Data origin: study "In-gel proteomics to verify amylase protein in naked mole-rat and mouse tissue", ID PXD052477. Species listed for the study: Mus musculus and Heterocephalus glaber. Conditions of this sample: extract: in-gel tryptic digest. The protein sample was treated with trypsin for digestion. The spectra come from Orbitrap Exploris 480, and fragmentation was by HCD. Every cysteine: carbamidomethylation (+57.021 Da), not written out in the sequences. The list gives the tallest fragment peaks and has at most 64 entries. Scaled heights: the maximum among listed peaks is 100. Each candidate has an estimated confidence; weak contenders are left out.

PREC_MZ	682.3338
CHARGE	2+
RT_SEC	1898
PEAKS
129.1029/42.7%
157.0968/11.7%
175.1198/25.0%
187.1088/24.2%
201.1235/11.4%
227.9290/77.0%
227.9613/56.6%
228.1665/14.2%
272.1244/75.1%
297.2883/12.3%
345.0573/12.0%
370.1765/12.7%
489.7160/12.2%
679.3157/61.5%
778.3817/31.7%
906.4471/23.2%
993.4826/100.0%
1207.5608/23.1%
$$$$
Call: GVDVSQVSW[Oxidation]QSR, probability 0.70
Ion assignments:
129.1029	a2
157.0968	b2
175.1198	y1
187.1088	internal VS
272.1244	b3
679.3157	y5
778.3817	y6
906.4471	y7
993.4826	y8
1207.5608	y10